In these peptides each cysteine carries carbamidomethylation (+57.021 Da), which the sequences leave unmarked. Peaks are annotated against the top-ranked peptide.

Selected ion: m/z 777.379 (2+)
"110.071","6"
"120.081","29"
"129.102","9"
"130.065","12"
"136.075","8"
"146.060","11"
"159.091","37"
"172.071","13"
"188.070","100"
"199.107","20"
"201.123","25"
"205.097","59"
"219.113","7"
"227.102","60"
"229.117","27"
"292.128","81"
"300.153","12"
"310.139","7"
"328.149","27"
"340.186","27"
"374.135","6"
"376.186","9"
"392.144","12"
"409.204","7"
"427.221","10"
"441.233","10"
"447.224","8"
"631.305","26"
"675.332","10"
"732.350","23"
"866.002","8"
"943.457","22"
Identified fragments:
292.128,y2
227.102,internal-PE
205.097,y1
159.091,imm W
120.081,imm F
328.149,internal-TPE
229.117,b2
340.186,internal-PEI
631.305,y5
201.123,a2
732.350,y6
199.107,internal-TP
392.144,internal-EFD
300.153,internal-DLA
675.332,b6
441.233,internal-TPEI
376.186,b3
447.224,internal-FDLA
310.139,internal-TPE-H2O
219.113,internal-AF
374.135,internal-EFD-H2O
Top candidate: VEFDLAFTPEISW
Reliability: 99%
Modifications: none
Bond coverage: 7 of 12
Precursor neutral mass: 1552.743 Da
Specificity: one end was not made by the enzyme
Residues whose order the peaks leave open: V1-E2, D4-A6, P9-I11

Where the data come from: The digest was prepared with trypsin. The data come from Q Exactive Plus.